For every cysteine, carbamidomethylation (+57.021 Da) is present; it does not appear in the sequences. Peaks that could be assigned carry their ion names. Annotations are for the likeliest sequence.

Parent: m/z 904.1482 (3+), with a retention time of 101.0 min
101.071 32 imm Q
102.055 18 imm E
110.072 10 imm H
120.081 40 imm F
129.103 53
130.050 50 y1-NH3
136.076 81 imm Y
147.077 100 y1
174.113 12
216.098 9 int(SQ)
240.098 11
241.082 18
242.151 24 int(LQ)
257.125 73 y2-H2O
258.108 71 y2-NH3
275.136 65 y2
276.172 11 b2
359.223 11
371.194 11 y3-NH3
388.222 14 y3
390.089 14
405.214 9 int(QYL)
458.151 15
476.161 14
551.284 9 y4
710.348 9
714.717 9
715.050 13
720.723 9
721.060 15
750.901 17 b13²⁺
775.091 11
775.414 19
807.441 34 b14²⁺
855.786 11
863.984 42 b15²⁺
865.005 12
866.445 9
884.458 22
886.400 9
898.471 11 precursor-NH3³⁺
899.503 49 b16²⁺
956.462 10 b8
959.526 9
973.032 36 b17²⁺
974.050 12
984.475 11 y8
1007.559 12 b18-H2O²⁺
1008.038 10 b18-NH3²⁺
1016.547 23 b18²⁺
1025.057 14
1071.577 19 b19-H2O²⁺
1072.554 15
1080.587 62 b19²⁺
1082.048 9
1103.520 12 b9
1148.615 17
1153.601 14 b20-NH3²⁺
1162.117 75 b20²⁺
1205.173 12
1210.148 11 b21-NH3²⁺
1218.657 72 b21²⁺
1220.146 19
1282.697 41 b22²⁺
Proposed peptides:
  FKDLGEEHFKGLVLIAFSQYLQQ, 99%
Formula: C128H192N30O35 | Backbone bonds with an ion: 13 of 22 | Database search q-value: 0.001 | Stretches of unproven order: F1-K2, D3-H8, K10-V13

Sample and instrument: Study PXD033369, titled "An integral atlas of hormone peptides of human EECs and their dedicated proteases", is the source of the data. The origin of the sample is Homo sapiens. Conditions of this sample: genotype: CPE knockout. There was no protease digestion in this experiment. Instrument | Orbitrap Exploris 480.